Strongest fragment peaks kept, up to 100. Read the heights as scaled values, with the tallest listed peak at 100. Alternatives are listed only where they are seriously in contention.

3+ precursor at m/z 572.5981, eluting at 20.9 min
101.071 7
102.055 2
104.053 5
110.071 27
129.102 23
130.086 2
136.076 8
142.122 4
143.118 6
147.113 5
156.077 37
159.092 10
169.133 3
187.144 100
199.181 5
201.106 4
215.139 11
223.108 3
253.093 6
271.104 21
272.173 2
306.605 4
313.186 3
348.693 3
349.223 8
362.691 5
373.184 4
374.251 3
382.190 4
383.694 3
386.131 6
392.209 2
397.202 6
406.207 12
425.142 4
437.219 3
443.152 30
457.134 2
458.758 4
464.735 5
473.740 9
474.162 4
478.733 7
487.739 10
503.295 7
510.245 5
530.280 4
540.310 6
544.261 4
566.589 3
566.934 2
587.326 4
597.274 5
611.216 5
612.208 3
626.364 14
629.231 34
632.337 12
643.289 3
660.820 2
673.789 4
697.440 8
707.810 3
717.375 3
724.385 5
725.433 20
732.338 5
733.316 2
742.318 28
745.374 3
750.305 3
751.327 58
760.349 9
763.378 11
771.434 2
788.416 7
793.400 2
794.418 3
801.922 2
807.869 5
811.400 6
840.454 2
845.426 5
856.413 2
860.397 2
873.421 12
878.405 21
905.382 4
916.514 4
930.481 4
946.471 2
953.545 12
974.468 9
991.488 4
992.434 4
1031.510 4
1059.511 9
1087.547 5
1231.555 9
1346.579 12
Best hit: TISERHSYLWGDDH 0.99
Mods: none; Precursor mass error: +1.5 ppm; Intensity explained: 56%; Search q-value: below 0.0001; From protein: Uncharacterized protein (Amuc_0743, B2UQ44); Location: 164-177; Organism: Akkermansia muciniphila; Precursor neutral mass: 1714.772 Da; Stretches of unproven order: R5-H6
Fragment assignments:
156.077 y1 +H
271.104 y2 +D
386.131 y3 +D
443.152 y4 +G
629.231 y5 +W
742.318 y6 +L
905.382 y7 +Y
643.289 y10(2+) +RHS
707.810 y11(2+) +E
751.327 y12(2+) +S
807.869 y13(2+) +I
215.139 b2 +TI
362.691 b6(2+)
811.400 b7 +S
406.207 b7(2+)
974.468 b8 +Y
487.739 b8(2+)
1087.547 b9 +L
253.093 y2-H2O
425.142 y4-H2O
611.216 y5-H2O
793.400 b7-H2O
397.202 b7-H2O(2+)
478.733 b8-H2O(2+)
187.144 a2
946.471 a8
566.589 prec-H2O(3+)
373.184 internal-SER
474.162 internal-WGDD
510.245 internal-SERH
544.261 internal-RHSY
102.055 Imm-E
110.071 Imm-H
136.076 Imm-Y
159.092 Imm-W

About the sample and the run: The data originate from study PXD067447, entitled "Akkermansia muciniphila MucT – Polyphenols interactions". Sample: Akkermansia muciniphila ATCC BAA-835. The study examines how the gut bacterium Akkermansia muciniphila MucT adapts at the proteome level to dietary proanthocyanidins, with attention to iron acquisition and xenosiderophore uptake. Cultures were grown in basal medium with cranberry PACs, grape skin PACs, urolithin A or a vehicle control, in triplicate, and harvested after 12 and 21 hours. Conditions of this sample: strain: MucT (ATCC BAA-835); material: cells; medium: basal medium; treatment: vehicle control; time: 21 h. Peptides were generated by digestion with trypsin. Precursors were fragmented using HCD; instrument: Orbitrap Exploris 480.